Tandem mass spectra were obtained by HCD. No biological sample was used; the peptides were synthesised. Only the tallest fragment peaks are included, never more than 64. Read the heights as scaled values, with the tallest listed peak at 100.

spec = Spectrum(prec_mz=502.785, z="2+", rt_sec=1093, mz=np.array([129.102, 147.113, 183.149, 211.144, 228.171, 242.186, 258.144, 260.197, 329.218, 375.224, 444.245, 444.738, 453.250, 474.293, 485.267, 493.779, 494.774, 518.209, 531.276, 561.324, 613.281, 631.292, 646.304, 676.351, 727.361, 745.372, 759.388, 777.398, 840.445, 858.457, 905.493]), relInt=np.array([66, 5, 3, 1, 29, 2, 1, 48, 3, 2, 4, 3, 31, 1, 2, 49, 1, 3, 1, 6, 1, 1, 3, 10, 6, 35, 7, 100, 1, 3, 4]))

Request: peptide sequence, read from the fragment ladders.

The precursor ion at m/z 502.785 carries charge 2+, so its neutral mass is 1003.555 Da.

The y ladder begins at 19.018 (water plus a proton) and is read from the C-terminus:
y1 147.113: +128.095 = K
y2 260.197: +113.084 = L/I
y3 375.224: +115.027 = D
y4 474.293: +99.069 = V
y5 561.324: +87.031 = S
y6 676.351: +115.027 = D
y7 777.398: +101.047 = T
y8 905.493: +128.095 = K
Spacing between the final y ion and MH+: 99.07 = V

Take a proton (1.007) as the start and read the b series from the N-terminus:
b2 228.171: +227.164 = possibly K + V (order not shown)
b3 329.218: +101.047 = T
b4 444.245: +115.027 = D
b5 531.276: +87.031 = S
b7 745.372: +214.096 = possibly D + V (order not shown)
b8 858.457: +113.085 = L/I
Beyond the last b ion, up to the whole peptide (MH+, less water): 128.10 = K

Sequence matched: VKTDSVDLK (theoretical mass 1003.555 Da). The steps do not tell L from I, so the letters chosen there are not shown by the ladders.

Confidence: 0.99
Fragment matches:
129.102 → y1-H2O
147.113 → y1
211.144 → b2-NH3
228.171 → b2
242.186 → y2-H2O
260.197 → y2
329.218 → b3
375.224 → y3
444.245 → b4
444.738 → y8-NH3(2+)
453.250 → y8(2+)
474.293 → y4
493.779 → precursor-H2O(2+)
531.276 → b5
561.324 → y5
676.351 → y6
727.361 → b7-H2O
745.372 → b7
759.388 → y7-H2O
777.398 → y7
840.445 → b8-H2O
858.457 → b8
905.493 → y8